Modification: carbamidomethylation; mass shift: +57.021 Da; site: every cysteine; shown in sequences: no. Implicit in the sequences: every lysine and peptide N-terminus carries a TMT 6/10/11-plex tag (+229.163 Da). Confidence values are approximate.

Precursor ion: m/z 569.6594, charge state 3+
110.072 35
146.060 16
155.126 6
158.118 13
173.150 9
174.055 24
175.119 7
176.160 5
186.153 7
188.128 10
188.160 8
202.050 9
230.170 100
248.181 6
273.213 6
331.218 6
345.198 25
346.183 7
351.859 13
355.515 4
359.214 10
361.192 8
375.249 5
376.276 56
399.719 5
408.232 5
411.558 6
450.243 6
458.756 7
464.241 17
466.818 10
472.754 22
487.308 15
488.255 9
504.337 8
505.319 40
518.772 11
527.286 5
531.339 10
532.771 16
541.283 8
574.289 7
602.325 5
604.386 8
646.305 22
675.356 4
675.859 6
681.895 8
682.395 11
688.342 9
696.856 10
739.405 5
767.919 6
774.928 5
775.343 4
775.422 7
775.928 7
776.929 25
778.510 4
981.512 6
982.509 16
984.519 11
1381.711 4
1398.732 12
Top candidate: DWDEAKQK (95%)
Modifications: only the fixed ones; Molecular formula: C68[13C]12H126N15[15N]3O22; Calculated mass: 1705.9608 Da; Error: -2.6 ppm; Cleavages seen: 5 of 7; Protein match: Nebulin (Neb, A0A571BF58); Position in protein: 4214-4221; Taxon: Mus musculus; Observed mass: 1705.956 Da; Residues the ladder does not order: W2-D3, A5-K6
Peak assignments: 230.170 = whole tag; 345.198 = b1; 376.276 = y1; 466.818 = y4++; 487.308 = y2-NH3; 504.337 = y2; 531.339 = y5++; 602.325 = b6++; 646.305 = b3; 681.895 = y7++; 682.395 = y7++ 13C; 775.343 = b4

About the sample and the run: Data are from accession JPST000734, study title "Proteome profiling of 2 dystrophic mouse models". This sample is of Mus musculus origin. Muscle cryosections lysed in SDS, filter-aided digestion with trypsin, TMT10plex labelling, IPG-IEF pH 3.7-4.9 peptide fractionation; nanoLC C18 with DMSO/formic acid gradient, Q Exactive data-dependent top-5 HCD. The sample: strain: C57BL/6 background; material: tibialis anterior muscle; health: mixed: healthy and Duchenne muscular dystrophy models; time: 16 weeks of age; multiplexed genotypes: wild type, mdx, mdx52 (3 mice each); fraction: IEF fraction 52. The protein sample was treated with trypsin for digestion. These are HCD spectra acquired on Q Exactive.